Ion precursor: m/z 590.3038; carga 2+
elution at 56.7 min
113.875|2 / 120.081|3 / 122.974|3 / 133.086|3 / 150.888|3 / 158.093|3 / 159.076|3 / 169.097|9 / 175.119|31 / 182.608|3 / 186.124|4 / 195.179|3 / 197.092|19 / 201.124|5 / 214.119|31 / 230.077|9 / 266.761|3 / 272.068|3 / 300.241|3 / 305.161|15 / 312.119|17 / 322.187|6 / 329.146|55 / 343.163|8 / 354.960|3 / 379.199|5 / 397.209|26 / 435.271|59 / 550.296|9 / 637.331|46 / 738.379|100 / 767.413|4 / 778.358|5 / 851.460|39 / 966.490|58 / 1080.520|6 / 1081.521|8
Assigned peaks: 120.081 -> Imm-F, 158.093 -> y1-NH3, 175.119 -> y1, 186.124 -> a2, 197.092 -> b2-NH3, 214.119 -> b2, 230.077 -> internal-ND, 305.161 -> y2-NH3, 312.119 -> b3-NH3, 322.187 -> y2, 329.146 -> b3, 343.163 -> internal-NDL, 435.271 -> y3, 550.296 -> y4, 637.331 -> y5, 738.379 -> y6, 851.460 -> y7, 966.490 -> y8
Match: VNDLTSDLFR (almost certain, 99%)
Formula: C51H82N14O18 | Error: -0.1 ppm | Intensity explained: 84% | Bond coverage: 8 of 9 | Protein: HAUS augmin-like complex subunit 1 (HAUS1, Q96CS2) | Location: 119-128 | Neutral mass: 1178.593 Da | Order not fixed by the main ion series: V1-N2

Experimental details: The sample is from Homo sapiens. Precursors were fragmented using HCD.